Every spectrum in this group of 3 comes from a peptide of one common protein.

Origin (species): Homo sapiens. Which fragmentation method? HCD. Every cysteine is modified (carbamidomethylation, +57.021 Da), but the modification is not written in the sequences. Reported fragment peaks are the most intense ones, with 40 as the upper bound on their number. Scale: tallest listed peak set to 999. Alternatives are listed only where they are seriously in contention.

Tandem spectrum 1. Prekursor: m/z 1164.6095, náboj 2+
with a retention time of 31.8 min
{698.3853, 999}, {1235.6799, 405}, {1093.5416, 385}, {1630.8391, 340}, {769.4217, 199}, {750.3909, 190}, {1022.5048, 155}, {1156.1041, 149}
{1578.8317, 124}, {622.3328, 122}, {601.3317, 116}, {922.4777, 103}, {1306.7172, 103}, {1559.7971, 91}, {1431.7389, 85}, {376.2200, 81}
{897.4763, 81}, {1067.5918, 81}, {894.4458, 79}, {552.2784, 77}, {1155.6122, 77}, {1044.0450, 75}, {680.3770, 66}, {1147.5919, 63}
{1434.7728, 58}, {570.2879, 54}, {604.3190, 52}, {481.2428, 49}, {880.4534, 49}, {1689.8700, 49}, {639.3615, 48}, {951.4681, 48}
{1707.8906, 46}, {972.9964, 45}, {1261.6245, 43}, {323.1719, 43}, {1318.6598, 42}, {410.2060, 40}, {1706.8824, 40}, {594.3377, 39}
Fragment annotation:
* 376.22 = y4
* 601.33 = y6
* 698.39 = y7
* 769.42 = y8
* 897.48 = y9
* 1067.59 = y11
* 1235.68 = y13
* 1306.72 = y14
* 1434.77 = y16
* 1578.83 = y18
* 1706.88 = y19
* 922.48 = y20^2
* 973.00 = y21^2
* 1044.05 = y23^2
* 622.33 = b6
* 750.39 = b7
* 894.45 = b9
* 951.47 = b10
* 1022.50 = b11
* 1093.54 = b12
* 1261.62 = b14
* 1318.66 = b15
* 1431.74 = b16
* 1559.80 = b17
* 1630.84 = b18
* 680.38 = y7-18
* 880.45 = y9-17
* 1689.87 = y19-17
* 604.32 = b6-18
* 594.34 = a6
* 1155.61 = p-18^2
* 1156.10 = p-17^2
* 323.17 = int PPQ
* 410.21 = int PPQS
* 481.24 = int PPQSA
* 552.28 = int PPQSAA
* 1707.89 = y19 isotope
Peptide candidates:
- LQAATHQGSGAAPAGIQAPPQSAAK (99%)

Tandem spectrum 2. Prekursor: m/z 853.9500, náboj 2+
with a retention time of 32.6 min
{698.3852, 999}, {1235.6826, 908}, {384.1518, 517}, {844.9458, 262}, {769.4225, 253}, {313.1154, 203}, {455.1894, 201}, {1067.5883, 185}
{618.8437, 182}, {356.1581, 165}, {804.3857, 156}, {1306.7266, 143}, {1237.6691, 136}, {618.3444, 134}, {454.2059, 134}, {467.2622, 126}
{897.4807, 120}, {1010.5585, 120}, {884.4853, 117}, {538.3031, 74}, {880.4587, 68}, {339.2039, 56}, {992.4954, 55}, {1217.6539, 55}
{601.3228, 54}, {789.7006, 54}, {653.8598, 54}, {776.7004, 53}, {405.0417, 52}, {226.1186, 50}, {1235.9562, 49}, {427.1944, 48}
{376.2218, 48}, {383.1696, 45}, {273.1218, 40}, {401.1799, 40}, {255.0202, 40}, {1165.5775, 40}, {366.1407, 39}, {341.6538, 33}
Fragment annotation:
* 376.22 = y4
* 601.32 = y6
* 698.39 = y7
* 769.42 = y8
* 897.48 = y9
* 1010.56 = y10
* 1067.59 = y11
* 1235.68 = y13
* 618.34 = y13^2
* 1306.73 = y14
* 653.86 = y14^2
* 273.12 = b3
* 401.18 = b5
* 880.46 = y9-17
* 1217.65 = y13-18
* 313.12 = b4-17
* 383.17 = b5-18
* 384.15 = b5-17
* 454.21 = b6-18
* 455.19 = b6-17
* 992.50 = b12-17
* 844.95 = p-18^2
* 226.12 = int PQ
* 339.20 = int PAGI
* 467.26 = int PAGIQ
* 538.30 = int PAGIQA
* 618.84 = y13^2 isotope
Peptide candidates:
- QGSGAAPAGIQAPPQSAAK (99%)

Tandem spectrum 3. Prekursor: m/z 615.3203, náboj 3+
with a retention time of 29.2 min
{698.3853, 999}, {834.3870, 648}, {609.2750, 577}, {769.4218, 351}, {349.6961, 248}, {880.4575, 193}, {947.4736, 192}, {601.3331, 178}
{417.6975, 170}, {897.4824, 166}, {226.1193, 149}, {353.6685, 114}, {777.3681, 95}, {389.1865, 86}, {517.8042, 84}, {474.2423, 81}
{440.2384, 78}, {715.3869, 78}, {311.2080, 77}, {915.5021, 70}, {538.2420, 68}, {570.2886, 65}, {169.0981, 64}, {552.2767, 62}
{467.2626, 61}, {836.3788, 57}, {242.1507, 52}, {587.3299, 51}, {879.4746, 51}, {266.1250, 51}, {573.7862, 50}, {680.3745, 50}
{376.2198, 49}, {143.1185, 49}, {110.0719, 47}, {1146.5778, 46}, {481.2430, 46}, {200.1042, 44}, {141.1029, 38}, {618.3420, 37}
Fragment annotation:
* 376.22 = y4
* 601.33 = y6
* 698.39 = y7
* 349.70 = y7^2
* 769.42 = y8
* 897.48 = y9
* 618.34 = y13^2
* 266.13 = b2
* 538.24 = b6
* 609.28 = b7
* 353.67 = b8^2
* 777.37 = b9
* 389.19 = b9^2
* 834.39 = b10
* 417.70 = b10^2
* 947.47 = b11
* 474.24 = b11^2
* 1146.58 = b13
* 573.79 = b13^2
* 680.37 = y7-18
* 879.47 = y9-18
* 880.46 = y9-17
* 440.24 = y9-18^2
* 141.10 = int AP-28
* 169.10 = int AP
* 200.10 = int QA
* 226.12 = int PQ
* 242.15 = int IQ
* 467.26 = int PAGIQ
* 481.24 = int PPQSA
* 552.28 = int PPQSAA
* 110.07 = H immonium
Peptide candidates:
- HQGSGAAPAGIQAPPQSAAK (99%)

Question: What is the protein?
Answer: Apoptosis-associated speck-like protein containing a CARD (PYCARD, Q9ULZ3).

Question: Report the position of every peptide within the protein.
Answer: LQAATHQGSGAAPAGIQAPPQSAAK (85-109), HQGSGAAPAGIQAPPQSAAK (90-109), QGSGAAPAGIQAPPQSAAK (91-109).

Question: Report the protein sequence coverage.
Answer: 13%, that is 25 of 195 residues.